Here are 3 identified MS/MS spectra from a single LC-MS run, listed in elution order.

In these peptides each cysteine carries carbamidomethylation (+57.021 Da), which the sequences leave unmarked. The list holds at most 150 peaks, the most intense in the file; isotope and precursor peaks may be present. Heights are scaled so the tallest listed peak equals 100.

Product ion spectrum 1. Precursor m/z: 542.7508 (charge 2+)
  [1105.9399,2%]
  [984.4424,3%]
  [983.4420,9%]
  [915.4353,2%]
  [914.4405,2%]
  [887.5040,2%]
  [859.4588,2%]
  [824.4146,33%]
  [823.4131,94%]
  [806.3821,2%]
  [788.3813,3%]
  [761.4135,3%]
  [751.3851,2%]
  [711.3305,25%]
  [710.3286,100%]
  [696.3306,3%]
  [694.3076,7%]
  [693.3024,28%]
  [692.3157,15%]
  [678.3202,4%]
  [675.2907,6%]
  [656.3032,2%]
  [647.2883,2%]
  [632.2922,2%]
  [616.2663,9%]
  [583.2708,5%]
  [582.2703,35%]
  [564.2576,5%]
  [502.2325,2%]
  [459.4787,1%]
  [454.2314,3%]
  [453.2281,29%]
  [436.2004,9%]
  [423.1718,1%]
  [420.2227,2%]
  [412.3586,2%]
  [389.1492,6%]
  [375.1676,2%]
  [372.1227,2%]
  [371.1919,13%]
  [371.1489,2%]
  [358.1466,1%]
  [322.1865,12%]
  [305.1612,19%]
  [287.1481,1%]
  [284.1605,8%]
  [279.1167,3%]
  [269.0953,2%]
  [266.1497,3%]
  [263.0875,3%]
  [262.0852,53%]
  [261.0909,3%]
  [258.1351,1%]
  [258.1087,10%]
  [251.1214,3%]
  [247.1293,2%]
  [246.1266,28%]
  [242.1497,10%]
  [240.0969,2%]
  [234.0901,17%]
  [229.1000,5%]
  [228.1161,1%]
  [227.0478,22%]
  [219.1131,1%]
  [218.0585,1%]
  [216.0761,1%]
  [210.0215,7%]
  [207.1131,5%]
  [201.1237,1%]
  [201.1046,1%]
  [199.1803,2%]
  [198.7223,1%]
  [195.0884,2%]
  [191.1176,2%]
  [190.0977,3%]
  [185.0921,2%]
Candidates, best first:
1. TCIQEMFR	0.99
Mods: only the fixed ones
Mass error: +2.7 ppm
Measured neutral mass: 1083.487 Da
Order not fixed by the main ion series: F7-R8
Labelled peaks:
  234.0901 a2
  240.0969 int. QE-H2O
  242.1497 int. IQ
  251.1214 int. MF-CO
  258.1087 int. QE
  261.0909 int. EM
  262.0852 b2
  263.0875 b2 M+1
  279.1167 int. MF
  305.1612 y2-NH3
  322.1865 y2
  371.1919 int. IQE
  375.1676 b3
  389.1492 int. QEM
  436.2004 y3-NH3
  453.2281 y3
  454.2314 y3 M+1
  502.2325 int. IQEM
  564.2576 y4-H2O
  582.2703 y4
  583.2708 y4 M+1
  692.3157 y5-H2O
  693.3024 y5-NH3
  694.3076 y5-NH3 M+1
  710.3286 y5
  711.3305 y5 M+1
  806.3821 y6-NH3
  823.4131 y6
  824.4146 y6 M+1
  983.4420 y7
  984.4424 y7 M+1

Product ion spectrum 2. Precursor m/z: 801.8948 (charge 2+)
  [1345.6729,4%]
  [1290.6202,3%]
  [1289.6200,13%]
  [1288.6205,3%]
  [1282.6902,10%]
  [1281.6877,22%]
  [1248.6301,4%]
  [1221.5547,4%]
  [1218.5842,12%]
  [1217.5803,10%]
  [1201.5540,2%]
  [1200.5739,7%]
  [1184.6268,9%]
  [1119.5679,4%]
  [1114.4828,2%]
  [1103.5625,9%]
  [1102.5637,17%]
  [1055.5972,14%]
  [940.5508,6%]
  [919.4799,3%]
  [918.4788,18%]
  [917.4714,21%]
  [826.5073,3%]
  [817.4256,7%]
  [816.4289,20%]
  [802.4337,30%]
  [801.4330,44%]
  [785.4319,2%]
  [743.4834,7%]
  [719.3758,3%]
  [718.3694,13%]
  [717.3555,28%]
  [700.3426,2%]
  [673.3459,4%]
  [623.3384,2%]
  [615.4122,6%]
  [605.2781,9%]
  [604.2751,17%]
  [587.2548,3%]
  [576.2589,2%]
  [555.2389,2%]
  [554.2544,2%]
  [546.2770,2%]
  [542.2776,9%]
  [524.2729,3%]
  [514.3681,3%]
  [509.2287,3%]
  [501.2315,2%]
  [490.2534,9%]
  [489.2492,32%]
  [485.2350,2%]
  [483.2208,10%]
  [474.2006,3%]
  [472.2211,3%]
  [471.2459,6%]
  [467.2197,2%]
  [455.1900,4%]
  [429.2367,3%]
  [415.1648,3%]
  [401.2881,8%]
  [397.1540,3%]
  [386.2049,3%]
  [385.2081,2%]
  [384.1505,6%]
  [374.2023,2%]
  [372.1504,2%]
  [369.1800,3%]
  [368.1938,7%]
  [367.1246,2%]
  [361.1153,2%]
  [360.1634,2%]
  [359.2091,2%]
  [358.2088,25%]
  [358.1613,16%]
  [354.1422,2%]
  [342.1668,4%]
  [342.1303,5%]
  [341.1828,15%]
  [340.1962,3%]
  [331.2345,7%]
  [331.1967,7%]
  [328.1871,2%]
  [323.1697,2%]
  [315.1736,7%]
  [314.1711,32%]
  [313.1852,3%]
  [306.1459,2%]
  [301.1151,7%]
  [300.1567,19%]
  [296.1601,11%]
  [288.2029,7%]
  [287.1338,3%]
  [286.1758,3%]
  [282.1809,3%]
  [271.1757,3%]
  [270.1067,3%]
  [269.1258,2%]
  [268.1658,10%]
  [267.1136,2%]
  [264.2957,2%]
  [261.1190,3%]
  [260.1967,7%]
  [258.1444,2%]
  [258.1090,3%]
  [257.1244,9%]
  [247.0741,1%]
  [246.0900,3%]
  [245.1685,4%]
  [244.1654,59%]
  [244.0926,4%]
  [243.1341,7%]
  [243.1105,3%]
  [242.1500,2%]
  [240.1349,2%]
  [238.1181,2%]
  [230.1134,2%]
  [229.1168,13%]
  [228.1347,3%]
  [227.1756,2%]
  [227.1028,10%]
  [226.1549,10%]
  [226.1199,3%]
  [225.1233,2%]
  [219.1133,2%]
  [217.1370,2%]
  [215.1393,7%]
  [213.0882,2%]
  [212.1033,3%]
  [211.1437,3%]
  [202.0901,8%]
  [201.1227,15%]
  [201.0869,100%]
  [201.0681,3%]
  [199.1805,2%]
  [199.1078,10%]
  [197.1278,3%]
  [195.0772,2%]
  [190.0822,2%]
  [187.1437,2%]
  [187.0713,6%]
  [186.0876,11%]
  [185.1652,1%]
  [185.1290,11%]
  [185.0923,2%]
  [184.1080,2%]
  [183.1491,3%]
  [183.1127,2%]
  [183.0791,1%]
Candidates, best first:
1. AELADGQTVLDMNPK isolated at M+1	0.99
Mods: none
Measured neutral mass: 1601.775 Da (M+1 peak)
Order not fixed by the main ion series: A1-E2, G6-Q7, P14-K15
Labelled peaks:
  183.0791 b2-H2O
  183.1127 int. TV-H2O
  184.1080 int. NP-CO
  185.1290 int. LA
  186.0876 int. GQ
  187.0713 int. AD
  201.0869 b2
  201.1227 int. TV
  202.0901 b2 M+1
  212.1033 int. NP
  215.1393 int. EL-CO
  225.1233 int. EL-H2O
  226.1549 y2-H2O
  229.1168 int. LD
  230.1134 int. QT
  243.1341 int. EL
  244.0926 int. ADG
  244.1654 y2
  245.1685 y2 M+1
  246.0900 int. MN
  247.0741 int. DM
  269.1258 int. GQT-H2O
  286.1758 a3
  287.1338 int. GQT
  296.1601 b3-H2O
  300.1567 int. LAD
  301.1151 int. DGQ
  314.1711 b3
  315.1736 b3 M+1
  328.1871 int. VLD
  340.1962 y3-H2O
  341.1828 y3-NH3
  358.2088 y3
  359.2091 y3 M+1
  361.1153 int. DMN
  372.1504 int. ADGQ
  385.2081 b4
  386.2049 int. GQTV
  429.2367 int. TVLD
  472.2211 y4-NH3
  474.2006 int. LDMN
  489.2492 y4
  490.2534 y4 M+1
  587.2548 y5-NH3
  604.2751 y5
  605.2781 y5 M+1
  717.3555 y6
  816.4289 y7
  817.4256 y7 M+1
  917.4714 y8
  918.4788 y8 M+1
  919.4799 y8 M+2
  1102.5637 y10
  1103.5625 y10 M+1
  1217.5803 y11
  1218.5842 y11 M+1
  1288.6205 y12
  1289.6200 y12 M+1
  1290.6202 y12 M+2

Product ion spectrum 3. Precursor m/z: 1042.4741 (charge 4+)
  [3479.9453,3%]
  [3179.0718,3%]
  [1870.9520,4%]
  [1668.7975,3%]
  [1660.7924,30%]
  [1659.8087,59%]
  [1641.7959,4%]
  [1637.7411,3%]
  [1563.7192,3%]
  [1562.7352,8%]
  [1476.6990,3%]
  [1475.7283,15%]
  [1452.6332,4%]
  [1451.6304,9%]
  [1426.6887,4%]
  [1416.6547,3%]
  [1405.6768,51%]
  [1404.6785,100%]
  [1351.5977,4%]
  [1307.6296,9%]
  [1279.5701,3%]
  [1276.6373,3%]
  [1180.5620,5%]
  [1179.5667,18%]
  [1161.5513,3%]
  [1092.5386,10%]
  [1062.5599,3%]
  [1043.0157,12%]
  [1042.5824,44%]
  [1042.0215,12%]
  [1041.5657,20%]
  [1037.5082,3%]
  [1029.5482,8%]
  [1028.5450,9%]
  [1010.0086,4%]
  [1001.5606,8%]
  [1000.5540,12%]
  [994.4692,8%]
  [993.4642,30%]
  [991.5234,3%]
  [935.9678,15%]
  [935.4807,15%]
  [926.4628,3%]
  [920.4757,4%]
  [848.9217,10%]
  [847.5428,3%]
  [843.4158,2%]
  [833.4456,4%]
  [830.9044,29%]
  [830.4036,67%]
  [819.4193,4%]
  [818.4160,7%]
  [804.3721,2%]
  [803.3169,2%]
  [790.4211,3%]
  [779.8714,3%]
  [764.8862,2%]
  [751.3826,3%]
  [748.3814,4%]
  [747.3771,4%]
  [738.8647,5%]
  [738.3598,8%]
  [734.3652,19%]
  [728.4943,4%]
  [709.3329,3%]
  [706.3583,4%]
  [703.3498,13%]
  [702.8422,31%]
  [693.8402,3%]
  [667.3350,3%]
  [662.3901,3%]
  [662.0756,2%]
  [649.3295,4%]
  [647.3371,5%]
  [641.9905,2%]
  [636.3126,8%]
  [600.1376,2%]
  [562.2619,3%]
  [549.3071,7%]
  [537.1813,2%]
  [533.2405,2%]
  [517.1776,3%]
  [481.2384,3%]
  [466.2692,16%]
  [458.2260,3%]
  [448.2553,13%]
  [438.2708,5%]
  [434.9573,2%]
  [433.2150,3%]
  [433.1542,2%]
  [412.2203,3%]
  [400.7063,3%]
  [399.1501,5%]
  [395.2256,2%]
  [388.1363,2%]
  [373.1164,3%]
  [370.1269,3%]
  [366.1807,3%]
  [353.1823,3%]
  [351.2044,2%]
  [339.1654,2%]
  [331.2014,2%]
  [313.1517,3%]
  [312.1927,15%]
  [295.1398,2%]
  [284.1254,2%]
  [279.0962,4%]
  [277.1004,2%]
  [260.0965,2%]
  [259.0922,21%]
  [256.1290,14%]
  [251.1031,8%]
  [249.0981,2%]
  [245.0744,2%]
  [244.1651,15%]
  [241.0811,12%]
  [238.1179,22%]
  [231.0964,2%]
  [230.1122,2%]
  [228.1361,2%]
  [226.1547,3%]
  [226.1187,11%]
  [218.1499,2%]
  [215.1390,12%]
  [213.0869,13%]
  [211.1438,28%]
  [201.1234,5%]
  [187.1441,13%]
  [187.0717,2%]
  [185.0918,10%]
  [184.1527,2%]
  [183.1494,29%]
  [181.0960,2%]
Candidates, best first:
1. RFEEGKAPLPDADTPAPDCTTEQWTAFCEHCQTVAK isolated at M+3	0.90
Mods: only the fixed ones
Measured neutral mass: 4165.867 Da (M+3 peak)
Order not fixed by the main ion series: R1-E3, G5-K6, P8-L9, P10-D13, T14-Q23, T25-A26, F27-E29, C31-V34, A35-K36
Labelled peaks:
  201.1234 y2-NH3
  218.1499 y2
  400.7063 b7-H2O^2+
  433.2150 b3
  562.2619 b4
  647.3371 b12-H2O^2+
  706.3583 y6
  747.3771 b6
  748.3814 b6 M+1
  790.4211 a7
  818.4160 b7
  819.4193 b7 M+1
  843.4158 y7
  1000.5540 a9
  1001.5606 a9 M+1
  1028.5450 b9
  1029.5482 b9 M+1
  1279.5701 y10
  1426.6887 b13
  1451.6304 y12
  1452.6332 y12 M+1
  1637.7411 y13

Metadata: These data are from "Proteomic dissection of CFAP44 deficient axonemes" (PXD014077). The analysed material came from Leishmania mexicana MHOM/GT/2001/U1103. Sample conditions: strain: MHOM/GT/2001/U1103 Cas9 T7; material: flagellar skeletons (axonemes) of promastigotes; genotype: parental (Cas9 T7); extract: detergent- and salt-insoluble flagellar skeleton fraction. Proteins were proteolysed with trypsin. Peptides were fragmented with HCD and the spectra were recorded on Q Exactive.